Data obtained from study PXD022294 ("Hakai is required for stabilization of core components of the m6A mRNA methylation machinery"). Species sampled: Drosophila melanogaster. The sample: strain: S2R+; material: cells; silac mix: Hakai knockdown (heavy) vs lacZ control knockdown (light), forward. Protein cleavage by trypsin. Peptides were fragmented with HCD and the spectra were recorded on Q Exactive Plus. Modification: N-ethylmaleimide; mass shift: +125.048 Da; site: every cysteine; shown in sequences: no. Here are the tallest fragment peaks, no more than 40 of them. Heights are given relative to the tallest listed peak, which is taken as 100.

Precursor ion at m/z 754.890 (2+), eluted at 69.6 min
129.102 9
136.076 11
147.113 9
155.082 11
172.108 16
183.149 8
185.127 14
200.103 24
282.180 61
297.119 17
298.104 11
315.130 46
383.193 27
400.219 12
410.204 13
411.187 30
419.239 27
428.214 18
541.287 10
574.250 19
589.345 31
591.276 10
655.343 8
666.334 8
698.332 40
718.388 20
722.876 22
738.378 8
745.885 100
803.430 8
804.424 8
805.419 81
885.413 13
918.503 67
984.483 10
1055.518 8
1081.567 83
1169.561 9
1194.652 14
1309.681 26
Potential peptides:
#1 QADIYLSEGLHPR[Label:13C(6)15N(4)]: very strong, 99%
Mods: a heavy SILAC label on R13; Molecular formula: C60[13C]6H103N15[15N]4O21; Calculated monoisotopic mass: 1507.7659 Da; Explained intensity: 79%; Cleavages seen: 10 of 12; Protein: Chaperonin containing TCP1 subunit 6 (CCT6, Q9VXQ5); Position in protein: 105-117; Species: Drosophila melanogaster; Neutral mass: 1507.765 Da; Order not fixed by the main ion series: Q1-A2, G9-L10
Ion assignments:
- 136.076: immonium Y
- 172.108: a2
- 185.127: y1
- 200.103: b2
- 282.180: y2
- 297.119: b3-H2O
- 298.104: b3-NH3
- 315.130: b3
- 400.219: a4
- 410.204: b4-H2O
- 411.187: b4-NH3
- 419.239: y3
- 428.214: b4
- 541.287: y9^2
- 574.250: b5-NH3
- 589.345: y5
- 591.276: b5
- 655.343: y11^2
- 718.388: y6
- 745.885: parent-H2O^2
- 805.419: y7
- 918.503: y8
- 1081.567: y9
- 1194.652: y10
- 1309.681: y11